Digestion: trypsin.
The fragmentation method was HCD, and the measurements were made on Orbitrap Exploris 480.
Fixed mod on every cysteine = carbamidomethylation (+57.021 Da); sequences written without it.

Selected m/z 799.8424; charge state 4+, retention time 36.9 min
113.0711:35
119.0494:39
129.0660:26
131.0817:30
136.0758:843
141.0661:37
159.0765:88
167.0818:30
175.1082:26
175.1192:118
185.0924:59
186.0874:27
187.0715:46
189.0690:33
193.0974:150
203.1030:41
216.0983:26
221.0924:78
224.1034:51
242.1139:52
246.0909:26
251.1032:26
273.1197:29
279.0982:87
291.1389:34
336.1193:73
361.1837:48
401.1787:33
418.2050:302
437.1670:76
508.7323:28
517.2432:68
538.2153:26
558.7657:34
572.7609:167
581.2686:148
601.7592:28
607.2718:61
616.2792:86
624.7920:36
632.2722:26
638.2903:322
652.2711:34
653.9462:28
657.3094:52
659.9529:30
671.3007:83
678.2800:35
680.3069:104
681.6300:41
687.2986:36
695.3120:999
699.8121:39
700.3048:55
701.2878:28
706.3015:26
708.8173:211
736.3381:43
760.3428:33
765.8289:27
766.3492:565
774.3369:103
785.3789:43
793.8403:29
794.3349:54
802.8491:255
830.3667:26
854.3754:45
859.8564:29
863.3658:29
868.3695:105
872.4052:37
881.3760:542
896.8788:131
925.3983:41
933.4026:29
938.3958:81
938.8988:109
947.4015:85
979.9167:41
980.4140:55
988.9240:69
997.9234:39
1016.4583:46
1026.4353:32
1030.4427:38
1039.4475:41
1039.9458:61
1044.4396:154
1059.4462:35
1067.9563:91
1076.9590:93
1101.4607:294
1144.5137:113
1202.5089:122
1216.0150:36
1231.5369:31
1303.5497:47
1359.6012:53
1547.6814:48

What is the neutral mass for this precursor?
By the relation M = (m/z − 1.00728) × 4, M is 3195.340 Da.

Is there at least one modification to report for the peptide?
None.

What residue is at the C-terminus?
The residue is arginine (R).

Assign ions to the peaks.
175.1192,y1
361.1837,y3
418.2050,y4
581.2686,y5
291.1389,y5 2+
638.2903,y6
695.3120,y7
766.3492,y8
881.3760,y9
1044.4396,y10
1101.4607,y11
1202.5089,y12
601.7592,y12 2+
1303.5497,y13
657.3094,b6
872.4052,b8
1016.4583,b10
508.7323,b10 2+
1144.5137,b11
572.7609,b11 2+
1231.5369,b12
616.2792,b12 2+
1359.6012,b13
680.3069,b13 2+
708.8173,b14 2+
1547.6814,b15
774.3369,b15 2+
802.8491,b16 2+
868.3695,b17 2+
896.8788,b18 2+
947.4015,b19 2+
997.9234,b20 2+
1076.9590,b22 2+
1216.0150,b24 2+
401.1787,y4-NH3
678.2800,y7-NH3
863.3658,y9-H2O
1026.4353,y10-H2O
607.2718,b12-H2O 2+
671.3007,b13-H2O 2+
699.8121,b14-H2O 2+
700.3048,b14-NH3 2+
765.8289,b15-NH3 2+
793.8403,b16-H2O 2+
794.3349,b16-NH3 2+
859.8564,b17-NH3 2+
938.3958,b19-H2O 2+
938.8988,b19-NH3 2+
988.9240,b20-H2O 2+
1039.4475,b21-H2O 2+
1039.9458,b21-NH3 2+
1067.9563,b22-H2O 2+
129.0660,internal-AG
131.0817,internal-GT-CO
141.0661,internal-GT-H2O
159.0765,internal-GT
175.1082,internal-TT-CO
185.0924,internal-TT-H2O
186.0874,internal-GQ
187.0715,internal-DA
189.0690,internal-GM
193.0974,internal-GY-CO
203.1030,internal-TT
216.0983,internal-QS
221.0924,internal-GY
246.0909,internal-GMG
251.1032,internal-YD-CO
273.1197,internal-SGQ
279.0982,internal-YD
336.1193,internal-GYD
437.1670,internal-TGYD
136.0758,Y immonium

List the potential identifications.
#1 LPGHHDQSSGQSQGMGMGTTTGYDAGGYGGER, 99%

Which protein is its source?
Dehydrin (HID58_092472, A0ABQ7WWH7, Brassica napus), residues 141 to 172; number of other genes with the same peptide: 1.